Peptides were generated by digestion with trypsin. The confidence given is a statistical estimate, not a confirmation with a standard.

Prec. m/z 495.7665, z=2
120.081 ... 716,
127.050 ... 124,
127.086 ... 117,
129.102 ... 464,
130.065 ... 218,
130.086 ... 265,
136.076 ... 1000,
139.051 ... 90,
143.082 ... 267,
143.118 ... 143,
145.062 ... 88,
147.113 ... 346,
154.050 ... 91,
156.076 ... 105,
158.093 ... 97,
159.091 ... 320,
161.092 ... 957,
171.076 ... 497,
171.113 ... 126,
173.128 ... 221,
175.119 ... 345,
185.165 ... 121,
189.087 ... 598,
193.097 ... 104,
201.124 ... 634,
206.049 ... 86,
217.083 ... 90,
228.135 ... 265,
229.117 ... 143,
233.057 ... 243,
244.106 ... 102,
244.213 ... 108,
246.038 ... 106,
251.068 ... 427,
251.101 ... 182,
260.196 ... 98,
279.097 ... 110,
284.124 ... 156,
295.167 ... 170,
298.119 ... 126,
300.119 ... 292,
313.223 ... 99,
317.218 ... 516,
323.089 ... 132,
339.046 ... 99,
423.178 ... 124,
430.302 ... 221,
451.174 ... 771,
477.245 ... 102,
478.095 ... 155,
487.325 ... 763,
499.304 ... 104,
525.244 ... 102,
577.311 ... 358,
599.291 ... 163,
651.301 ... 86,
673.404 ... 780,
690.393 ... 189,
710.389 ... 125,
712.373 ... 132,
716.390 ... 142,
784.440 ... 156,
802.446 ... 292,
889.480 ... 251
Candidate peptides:
  TSEWGLGLK (99%)
PTMs: none
Chemical formula: C45H71N11O14
Matched intensity: 43%
Backbone bonds with an ion: 8 of 8
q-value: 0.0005
Source protein: chorismate mutase (GCM10007049_37640, A0A918UXU2)
Precursor neutral mass: 989.518 Da
Order taken from the database: none
Fragment annotation:
- 129.102: y1-H2O
- 130.086: y1-NH3
- 147.113: y1
- 159.091: W immonium
- 161.092: a2
- 171.076: b2-H2O
- 189.087: b2
- 228.135: int. GLG
- 260.196: y2
- 300.119: b3-H2O
- 317.218: y3
- 430.302: y4
- 487.325: y5
- 673.404: y6
- 784.440: y7-H2O
- 802.446: y7
- 889.480: y8